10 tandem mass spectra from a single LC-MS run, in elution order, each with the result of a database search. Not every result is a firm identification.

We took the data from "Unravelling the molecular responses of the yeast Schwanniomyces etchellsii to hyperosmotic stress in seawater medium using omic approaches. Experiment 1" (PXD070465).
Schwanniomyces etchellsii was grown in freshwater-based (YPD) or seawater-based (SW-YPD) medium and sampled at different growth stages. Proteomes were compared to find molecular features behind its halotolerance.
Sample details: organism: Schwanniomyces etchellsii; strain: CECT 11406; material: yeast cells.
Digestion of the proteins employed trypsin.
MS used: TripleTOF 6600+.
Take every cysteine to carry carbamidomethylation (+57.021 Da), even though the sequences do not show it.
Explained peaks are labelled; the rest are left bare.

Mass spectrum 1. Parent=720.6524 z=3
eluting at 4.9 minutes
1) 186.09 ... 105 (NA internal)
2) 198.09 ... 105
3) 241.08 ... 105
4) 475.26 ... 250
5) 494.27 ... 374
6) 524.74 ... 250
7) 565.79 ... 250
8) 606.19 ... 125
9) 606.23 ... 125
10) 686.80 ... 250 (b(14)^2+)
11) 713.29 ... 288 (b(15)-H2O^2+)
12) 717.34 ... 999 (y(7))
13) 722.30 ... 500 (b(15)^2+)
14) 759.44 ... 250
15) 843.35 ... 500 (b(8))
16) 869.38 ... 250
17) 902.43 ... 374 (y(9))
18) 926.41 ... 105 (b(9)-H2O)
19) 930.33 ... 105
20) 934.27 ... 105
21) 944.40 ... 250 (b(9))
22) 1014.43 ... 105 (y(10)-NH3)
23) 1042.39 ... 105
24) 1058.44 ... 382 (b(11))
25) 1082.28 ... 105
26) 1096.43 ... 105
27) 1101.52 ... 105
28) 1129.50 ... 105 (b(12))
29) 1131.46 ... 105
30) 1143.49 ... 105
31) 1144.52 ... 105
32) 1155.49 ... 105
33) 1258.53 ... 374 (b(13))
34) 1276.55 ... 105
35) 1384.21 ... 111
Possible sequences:
* RQDGGAEETGGAENAGGEPETK [highly likely]

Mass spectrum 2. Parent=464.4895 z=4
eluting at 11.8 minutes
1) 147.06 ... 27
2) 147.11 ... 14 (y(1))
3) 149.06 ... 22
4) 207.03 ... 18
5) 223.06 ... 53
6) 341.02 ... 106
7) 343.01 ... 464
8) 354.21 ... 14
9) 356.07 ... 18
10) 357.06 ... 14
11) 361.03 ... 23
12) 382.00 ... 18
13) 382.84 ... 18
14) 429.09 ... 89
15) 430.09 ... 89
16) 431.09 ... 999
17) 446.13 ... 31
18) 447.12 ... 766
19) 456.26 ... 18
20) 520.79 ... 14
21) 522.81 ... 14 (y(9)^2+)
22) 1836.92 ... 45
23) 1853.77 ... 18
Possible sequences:
* EHCVDGIKANVDKIEK [about even]

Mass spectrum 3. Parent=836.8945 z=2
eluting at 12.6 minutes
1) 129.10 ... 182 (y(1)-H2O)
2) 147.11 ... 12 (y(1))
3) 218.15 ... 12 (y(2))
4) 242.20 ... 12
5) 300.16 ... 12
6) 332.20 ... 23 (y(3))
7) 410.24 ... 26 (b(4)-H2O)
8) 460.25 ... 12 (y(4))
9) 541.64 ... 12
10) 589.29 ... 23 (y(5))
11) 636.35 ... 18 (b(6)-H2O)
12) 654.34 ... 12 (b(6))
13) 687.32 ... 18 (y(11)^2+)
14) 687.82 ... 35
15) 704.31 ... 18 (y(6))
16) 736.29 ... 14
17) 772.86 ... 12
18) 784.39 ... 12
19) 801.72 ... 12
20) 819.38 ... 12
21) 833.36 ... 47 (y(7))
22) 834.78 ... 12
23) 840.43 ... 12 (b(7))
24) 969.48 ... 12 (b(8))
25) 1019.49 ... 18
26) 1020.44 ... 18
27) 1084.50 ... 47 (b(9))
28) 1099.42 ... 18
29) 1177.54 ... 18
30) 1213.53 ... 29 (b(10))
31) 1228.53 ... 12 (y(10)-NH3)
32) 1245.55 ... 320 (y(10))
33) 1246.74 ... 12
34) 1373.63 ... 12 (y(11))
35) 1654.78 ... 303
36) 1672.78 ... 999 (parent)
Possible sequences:
* EGIKPEWEDEQNAK [almost certain]

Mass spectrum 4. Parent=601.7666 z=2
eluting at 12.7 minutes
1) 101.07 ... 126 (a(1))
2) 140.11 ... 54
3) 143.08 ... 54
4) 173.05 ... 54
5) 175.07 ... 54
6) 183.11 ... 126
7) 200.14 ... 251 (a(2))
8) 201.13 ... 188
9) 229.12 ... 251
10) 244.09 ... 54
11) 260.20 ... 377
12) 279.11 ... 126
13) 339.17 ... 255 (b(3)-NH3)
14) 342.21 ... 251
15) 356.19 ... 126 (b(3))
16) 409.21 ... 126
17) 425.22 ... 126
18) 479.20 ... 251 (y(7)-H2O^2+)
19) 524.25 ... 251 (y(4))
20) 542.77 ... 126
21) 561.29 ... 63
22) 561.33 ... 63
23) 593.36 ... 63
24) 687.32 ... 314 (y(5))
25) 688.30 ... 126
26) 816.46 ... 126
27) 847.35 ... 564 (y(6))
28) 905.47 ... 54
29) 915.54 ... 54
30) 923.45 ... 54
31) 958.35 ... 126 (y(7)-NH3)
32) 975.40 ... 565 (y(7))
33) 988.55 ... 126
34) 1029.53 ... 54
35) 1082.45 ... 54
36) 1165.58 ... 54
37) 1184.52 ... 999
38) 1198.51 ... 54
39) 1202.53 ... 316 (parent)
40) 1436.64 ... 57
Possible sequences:
* QVQCYDFSR [almost certain]

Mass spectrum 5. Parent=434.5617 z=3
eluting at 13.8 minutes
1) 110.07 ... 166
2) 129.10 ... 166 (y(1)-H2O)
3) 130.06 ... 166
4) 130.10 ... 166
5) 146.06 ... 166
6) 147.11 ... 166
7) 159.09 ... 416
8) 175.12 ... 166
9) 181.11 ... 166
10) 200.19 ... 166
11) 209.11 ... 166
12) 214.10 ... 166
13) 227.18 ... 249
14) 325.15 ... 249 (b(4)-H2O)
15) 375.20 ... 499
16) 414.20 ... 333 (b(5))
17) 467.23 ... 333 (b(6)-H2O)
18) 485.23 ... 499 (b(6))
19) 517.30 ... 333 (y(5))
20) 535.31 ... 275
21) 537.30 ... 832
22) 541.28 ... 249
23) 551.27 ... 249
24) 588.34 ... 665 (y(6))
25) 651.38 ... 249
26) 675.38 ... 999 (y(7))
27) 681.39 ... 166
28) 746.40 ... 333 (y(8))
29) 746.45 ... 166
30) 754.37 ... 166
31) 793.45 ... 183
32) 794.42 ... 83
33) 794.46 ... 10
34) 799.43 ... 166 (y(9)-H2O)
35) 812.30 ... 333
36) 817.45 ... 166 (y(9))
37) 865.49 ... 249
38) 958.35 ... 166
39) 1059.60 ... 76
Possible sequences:
* EAAAAAAASADALAK [highly likely]

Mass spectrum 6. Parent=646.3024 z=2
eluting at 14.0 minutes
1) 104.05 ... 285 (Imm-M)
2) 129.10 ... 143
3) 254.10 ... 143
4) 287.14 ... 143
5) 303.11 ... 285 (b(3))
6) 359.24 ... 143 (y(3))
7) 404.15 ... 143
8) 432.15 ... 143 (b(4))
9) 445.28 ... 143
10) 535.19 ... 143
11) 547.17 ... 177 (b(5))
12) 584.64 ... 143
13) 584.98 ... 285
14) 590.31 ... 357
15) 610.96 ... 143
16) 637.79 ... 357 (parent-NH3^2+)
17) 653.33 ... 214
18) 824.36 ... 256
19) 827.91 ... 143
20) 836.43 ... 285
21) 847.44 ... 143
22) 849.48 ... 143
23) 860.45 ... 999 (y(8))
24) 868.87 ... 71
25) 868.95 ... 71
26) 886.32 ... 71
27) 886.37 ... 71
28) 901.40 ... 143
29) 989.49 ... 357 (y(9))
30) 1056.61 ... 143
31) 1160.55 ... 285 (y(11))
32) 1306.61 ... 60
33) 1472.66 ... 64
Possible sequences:
* MGNEDGELSIAR [highly likely]

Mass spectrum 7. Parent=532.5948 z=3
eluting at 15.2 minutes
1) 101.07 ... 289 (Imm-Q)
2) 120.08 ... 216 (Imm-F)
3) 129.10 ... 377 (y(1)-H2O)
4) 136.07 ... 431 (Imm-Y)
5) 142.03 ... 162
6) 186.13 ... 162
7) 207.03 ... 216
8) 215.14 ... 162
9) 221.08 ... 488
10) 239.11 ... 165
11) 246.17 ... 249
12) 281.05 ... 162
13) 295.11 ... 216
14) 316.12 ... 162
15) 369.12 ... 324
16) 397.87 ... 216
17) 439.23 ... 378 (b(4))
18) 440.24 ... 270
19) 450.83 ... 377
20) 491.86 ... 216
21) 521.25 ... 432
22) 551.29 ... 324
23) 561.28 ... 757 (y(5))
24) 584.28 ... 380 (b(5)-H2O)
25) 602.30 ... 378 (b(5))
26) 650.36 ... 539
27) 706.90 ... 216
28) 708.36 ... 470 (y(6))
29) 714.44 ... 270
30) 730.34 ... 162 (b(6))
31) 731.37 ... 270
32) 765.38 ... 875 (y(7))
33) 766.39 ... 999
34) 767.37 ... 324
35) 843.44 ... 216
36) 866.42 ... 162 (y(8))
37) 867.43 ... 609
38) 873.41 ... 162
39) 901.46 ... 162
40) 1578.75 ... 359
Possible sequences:
* HTLSYQTGFGEEVK [highly likely]

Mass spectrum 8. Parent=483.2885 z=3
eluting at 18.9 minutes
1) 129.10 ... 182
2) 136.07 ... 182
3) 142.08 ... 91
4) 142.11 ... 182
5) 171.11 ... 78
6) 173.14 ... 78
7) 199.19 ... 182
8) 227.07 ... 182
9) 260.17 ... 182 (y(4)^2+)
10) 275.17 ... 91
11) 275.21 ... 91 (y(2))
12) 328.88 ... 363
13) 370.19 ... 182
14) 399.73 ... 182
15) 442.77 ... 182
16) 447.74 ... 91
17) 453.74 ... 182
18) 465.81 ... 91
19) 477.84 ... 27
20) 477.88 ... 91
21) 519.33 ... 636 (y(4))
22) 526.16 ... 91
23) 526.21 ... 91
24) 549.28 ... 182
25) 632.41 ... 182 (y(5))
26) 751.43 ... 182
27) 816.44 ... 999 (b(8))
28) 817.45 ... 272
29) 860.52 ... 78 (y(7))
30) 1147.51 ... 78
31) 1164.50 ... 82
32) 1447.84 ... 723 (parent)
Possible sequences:
* SGTTKLDLLPFKK [highly likely]

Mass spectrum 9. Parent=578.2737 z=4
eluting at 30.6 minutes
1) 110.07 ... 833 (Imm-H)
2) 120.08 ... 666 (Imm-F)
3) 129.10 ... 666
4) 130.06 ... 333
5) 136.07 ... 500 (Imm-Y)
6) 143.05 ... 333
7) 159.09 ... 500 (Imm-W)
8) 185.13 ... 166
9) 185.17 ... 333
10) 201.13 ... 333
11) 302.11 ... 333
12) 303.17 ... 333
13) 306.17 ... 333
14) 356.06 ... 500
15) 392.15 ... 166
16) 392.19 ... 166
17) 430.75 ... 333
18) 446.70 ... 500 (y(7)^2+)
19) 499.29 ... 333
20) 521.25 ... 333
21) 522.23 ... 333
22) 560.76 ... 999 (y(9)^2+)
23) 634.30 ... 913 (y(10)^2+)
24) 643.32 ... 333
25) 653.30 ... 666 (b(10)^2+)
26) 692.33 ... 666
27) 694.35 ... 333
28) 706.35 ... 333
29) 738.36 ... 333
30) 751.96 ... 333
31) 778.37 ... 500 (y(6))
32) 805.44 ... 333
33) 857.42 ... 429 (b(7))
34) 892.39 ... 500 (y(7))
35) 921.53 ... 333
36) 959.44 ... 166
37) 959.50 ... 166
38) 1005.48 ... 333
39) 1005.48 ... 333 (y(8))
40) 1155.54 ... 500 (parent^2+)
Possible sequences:
* VHKDVYDWFDINFDHFGR [highly likely]

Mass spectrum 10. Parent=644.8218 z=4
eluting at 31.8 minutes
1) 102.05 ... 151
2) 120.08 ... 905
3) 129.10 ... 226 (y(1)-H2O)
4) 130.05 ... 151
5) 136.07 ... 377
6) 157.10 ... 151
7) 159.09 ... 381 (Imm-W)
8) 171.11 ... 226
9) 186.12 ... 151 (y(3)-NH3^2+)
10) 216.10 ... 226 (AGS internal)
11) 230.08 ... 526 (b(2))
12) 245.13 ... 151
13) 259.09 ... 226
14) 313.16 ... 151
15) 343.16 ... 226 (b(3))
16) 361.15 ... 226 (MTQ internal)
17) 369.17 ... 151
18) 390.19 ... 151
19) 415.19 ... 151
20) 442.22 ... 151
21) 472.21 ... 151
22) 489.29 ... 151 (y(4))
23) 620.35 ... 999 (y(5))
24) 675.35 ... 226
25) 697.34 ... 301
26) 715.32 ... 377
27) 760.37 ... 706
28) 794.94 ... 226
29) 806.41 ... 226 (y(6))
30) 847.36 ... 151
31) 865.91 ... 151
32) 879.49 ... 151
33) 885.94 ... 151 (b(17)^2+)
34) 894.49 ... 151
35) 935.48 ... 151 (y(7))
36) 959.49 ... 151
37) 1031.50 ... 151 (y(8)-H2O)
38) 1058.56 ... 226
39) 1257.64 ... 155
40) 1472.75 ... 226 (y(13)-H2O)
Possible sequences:
* DNLAEGDDKKAGSILNEWMTQLK [highly likely]